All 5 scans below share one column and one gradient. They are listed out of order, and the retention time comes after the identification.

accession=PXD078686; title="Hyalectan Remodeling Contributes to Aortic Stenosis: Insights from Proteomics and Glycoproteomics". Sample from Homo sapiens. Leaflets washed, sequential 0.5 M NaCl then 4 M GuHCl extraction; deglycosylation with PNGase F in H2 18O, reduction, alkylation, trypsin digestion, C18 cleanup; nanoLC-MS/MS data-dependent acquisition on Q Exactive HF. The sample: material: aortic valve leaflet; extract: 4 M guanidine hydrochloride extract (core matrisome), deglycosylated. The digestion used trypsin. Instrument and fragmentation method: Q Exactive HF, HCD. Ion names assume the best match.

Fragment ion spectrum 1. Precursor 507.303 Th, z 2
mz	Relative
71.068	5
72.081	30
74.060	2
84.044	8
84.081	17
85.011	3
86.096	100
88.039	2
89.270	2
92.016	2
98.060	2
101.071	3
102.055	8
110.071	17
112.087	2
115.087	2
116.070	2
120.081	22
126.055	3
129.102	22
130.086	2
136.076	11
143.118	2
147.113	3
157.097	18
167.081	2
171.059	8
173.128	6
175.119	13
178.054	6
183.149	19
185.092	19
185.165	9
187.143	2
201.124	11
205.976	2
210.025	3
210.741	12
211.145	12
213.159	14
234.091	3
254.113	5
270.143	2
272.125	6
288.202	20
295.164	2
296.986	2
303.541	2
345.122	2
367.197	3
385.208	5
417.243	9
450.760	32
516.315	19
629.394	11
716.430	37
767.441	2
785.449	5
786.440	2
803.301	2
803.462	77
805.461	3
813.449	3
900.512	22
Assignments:
  72.081 imm. V
  84.044 imm. E-H2O
  86.096 imm. L/I
  102.055 imm. E
  112.087 imm. R-NH3
  157.097 PS-CO internal
  167.081 PS-H2O internal
  173.128 SL-CO internal
  175.119 y1
  183.149 a2
  185.092 PS internal
  185.165 LV-CO internal
  201.124 SL internal
  211.145 b2
  213.159 LV internal
  254.113 PSS-H2O internal
  272.125 PSS internal
  288.202 y2
  367.197 b4-H2O
  385.208 b4
  417.243 y3
  450.760 y8 2+
  516.315 y4
  629.394 y5
  716.430 y6
  785.449 y7-H2O
  786.440 y7-NH3
  803.462 y7
  900.512 y8
Peptide call: LPSSLVELR
Conf.: secure, 99%
Recorded at 52.2 min

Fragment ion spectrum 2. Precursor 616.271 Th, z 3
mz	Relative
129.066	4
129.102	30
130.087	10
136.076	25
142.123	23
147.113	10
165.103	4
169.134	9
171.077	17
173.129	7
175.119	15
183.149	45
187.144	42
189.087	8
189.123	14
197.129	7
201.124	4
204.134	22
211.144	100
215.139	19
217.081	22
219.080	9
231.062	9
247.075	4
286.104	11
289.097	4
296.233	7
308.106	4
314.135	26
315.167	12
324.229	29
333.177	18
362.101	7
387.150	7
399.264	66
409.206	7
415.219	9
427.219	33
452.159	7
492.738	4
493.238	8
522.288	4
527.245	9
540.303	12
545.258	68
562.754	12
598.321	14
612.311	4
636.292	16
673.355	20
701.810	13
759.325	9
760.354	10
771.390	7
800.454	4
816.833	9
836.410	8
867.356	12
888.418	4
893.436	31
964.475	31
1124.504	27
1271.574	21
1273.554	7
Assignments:
  129.066 AG internal
  129.102 y1-H2O
  130.087 y1-NH3
  136.076 imm. Y
  147.113 y1
  187.144 a2
  189.087 TD-CO internal
  197.129 b2-H2O
  204.134 y2
  215.139 b2
  217.081 TD internal
  219.080 N(deam)M-CO internal
  231.062 DN(deam) internal
  247.075 N(deam)M internal
  289.097 C(cam)AG internal
  308.106 FC(cam) internal
  315.167 y3-H2O
  333.177 y3
  362.101 DN(deam)M internal
  452.159 C(cam)AGY internal
  527.245 y5-H2O
  545.258 y5
  562.754 y10 2+
  636.292 y11 2+
  673.355 y6
  701.810 y12 2+
  759.325 y13 2+
  816.833 y14 2+
  836.410 y7
  867.356 y15 2+
  893.436 y8
  964.475 y9
  1124.504 y10
  1271.574 y11
Peptide call: ITDN(deam)MFC(cam)AGYKPDEGK
Conf.: secure, 99%
Recorded at 39.9 min

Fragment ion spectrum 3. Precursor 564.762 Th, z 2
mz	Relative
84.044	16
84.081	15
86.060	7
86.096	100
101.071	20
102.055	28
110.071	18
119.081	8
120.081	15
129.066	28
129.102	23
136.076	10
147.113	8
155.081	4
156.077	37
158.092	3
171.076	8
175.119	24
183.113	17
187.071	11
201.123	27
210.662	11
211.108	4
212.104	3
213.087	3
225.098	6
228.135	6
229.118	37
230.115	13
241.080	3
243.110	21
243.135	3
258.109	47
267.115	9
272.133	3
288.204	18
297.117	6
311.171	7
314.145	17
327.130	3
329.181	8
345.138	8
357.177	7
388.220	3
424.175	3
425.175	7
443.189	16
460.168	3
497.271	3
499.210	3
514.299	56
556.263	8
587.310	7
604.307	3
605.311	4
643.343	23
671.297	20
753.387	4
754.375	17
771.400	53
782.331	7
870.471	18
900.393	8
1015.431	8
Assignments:
  84.044 imm. E-H2O
  86.096 imm. L/I
  101.071 imm. Q
  102.055 imm. E
  110.071 imm. H
  156.077 y1
  201.123 a2
  211.108 b2-H2O
  225.098 y2-H2O
  229.118 b2
  243.110 y2
  314.145 y3
  327.130 DTQ-H2O internal
  345.138 DTQ internal
  357.177 QDI internal
  425.175 y4-H2O
  443.189 y4
  460.168 DTQD internal
  499.210 y9-H2O 2+
  671.297 y6
  782.331 y7-NH3
  900.393 y8
  1015.431 y9
Peptide call: IDTQDIEASH
Conf.: secure, 99%
Recorded at 24.3 min

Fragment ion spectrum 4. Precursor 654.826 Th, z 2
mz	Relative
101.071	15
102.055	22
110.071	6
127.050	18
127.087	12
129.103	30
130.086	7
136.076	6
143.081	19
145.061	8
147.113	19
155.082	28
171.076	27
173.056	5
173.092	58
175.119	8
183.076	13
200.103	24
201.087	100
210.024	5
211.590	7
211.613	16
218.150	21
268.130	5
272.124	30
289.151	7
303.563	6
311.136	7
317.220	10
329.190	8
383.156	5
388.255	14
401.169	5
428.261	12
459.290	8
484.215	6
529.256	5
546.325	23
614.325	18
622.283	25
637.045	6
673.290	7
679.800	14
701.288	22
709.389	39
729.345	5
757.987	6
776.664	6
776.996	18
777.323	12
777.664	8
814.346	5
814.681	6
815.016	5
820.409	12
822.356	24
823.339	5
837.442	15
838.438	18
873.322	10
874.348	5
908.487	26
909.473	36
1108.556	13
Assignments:
  101.071 imm. Q
  102.055 imm. E
  129.103 y1-H2O
  130.086 y1-NH3
  136.076 imm. Y
  143.081 AA internal
  147.113 y1
  173.092 a2
  183.076 b2-H2O
  200.103 AQ internal
  201.087 b2
  218.150 y2
  272.124 b3
  317.220 y3
  383.156 b4-H2O
  388.255 y4
  401.169 b4
  459.290 y5
  546.325 y6
  709.389 y7
  820.409 y8-NH3
  837.442 y8
  908.487 y9
  1108.556 y11
Peptide call: AEAQ(deam)AQYSAAVAK
Conf.: probable, 90%
Competing matches: AEAQAQ(deam)YSAAVAK [outside chance, 5%]
Recorded at 19.9 min

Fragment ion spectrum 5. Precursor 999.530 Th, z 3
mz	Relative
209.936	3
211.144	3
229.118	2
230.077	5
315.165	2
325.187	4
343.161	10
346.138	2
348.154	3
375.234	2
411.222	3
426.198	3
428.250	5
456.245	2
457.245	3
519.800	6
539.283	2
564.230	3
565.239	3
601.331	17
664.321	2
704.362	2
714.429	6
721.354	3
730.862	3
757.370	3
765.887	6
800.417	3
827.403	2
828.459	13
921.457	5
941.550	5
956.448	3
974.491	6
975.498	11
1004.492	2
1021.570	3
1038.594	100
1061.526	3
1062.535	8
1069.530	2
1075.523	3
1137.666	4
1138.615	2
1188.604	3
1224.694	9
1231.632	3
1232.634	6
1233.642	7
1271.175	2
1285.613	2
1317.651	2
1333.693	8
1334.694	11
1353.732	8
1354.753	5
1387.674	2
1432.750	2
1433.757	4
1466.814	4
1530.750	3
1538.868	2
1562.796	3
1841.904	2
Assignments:
  211.144 PL internal
  229.118 b2
  230.077 N(deam)N internal
  315.165 a3
  325.187 PLN internal
  343.161 b3
  375.234 y3
  428.250 a4
  456.245 b4
  519.800 y9 2+
  539.283 b5-H2O
  601.331 y5
  704.362 b6
  721.354 b12-H2O 2+
  757.370 b13-NH3 2+
  765.887 b13 2+
  800.417 b7-NH3
  828.459 y7
  921.457 b16-H2O 2+
  941.550 y8
  1021.570 y9-NH3
  1038.594 y9
  1137.666 y10
  1224.694 y11
  1271.175 y22 2+
  1353.732 y12
  1466.814 y13
  1530.750 b13
  1841.904 b16-H2O
Peptide call: LN(deam)NLTFLYLDHNALESVPLNLPESLR
Conf.: probable, 90%
Recorded at 84.0 min